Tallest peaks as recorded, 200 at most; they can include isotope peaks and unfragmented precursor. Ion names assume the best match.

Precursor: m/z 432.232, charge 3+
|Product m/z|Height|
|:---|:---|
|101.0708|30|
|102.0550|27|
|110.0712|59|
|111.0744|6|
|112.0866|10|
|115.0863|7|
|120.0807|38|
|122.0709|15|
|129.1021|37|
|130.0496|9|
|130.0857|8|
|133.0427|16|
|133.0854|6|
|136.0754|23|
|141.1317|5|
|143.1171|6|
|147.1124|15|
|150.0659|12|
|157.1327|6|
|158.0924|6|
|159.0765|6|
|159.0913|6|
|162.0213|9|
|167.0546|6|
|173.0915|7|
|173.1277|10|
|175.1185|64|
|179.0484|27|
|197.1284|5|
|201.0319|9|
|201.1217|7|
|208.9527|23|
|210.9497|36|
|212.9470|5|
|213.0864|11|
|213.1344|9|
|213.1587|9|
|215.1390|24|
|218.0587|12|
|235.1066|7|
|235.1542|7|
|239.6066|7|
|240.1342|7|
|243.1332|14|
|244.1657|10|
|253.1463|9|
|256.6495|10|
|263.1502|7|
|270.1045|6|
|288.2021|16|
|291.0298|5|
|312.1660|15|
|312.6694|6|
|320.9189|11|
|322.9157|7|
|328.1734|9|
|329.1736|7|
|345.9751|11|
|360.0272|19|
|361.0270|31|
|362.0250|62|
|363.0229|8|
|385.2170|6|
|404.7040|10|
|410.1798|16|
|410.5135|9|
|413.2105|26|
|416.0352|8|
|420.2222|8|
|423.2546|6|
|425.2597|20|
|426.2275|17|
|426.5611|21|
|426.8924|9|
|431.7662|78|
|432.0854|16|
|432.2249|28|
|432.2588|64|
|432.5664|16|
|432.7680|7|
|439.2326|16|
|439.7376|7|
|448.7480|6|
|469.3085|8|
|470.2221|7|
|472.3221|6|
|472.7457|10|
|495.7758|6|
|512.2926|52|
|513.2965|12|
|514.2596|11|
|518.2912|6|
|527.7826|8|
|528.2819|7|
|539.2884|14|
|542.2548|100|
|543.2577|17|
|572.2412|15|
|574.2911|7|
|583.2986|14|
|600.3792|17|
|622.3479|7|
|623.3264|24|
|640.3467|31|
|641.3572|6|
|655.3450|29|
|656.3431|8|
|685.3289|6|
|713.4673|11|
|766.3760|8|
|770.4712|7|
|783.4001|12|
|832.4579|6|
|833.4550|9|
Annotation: 101.0708 -> Imm-Q, 102.0550 -> Imm-E, 110.0712 -> Imm-H, 111.0744 -> Imm-H 13C, 112.0866 -> Imm-R-NH3, 158.0924 -> y1-NH3, 175.1185 -> y1, 213.1344 -> y3^2, 256.6495 -> y4^2, 288.2021 -> y2, 312.1660 -> y5-NH3^2, 312.6694 -> y5-NH3^2 13C, 328.1734 -> b5^2, 385.2170 -> a3, 413.2105 -> b3, 425.2597 -> y3, 426.2275 -> parent-H2O^3, 426.5611 -> parent-NH3^3, 426.8924 -> parent-NH3^3 13C, 512.2926 -> y4, 513.2965 -> y4 13C, 514.2596 -> a4, 542.2548 -> b4, 543.2577 -> b4 13C, 622.3479 -> y5-H2O, 623.3264 -> y5-NH3, 640.3467 -> y5, 655.3450 -> b5, 656.3431 -> b5 13C, 766.3760 -> b6-NH3, 783.4001 -> b6
Top hit: (+27.99)-REVEIQSHLR
How sure: 60%
Other possibilities: anything else (confidence 40%)
Observed mass: 1293.674 Da

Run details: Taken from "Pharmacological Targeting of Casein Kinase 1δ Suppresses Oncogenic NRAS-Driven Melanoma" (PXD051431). Organism(s): Homo sapiens. Sample conditions: material: cells; treatment: bait: FLAG-S-USP46; extract: tandem affinity purification (anti-FLAG then S-protein). Proteolytic enzyme: trypsin. The peptide ions were fragmented by HCD; the mass spectrometer was Q Exactive.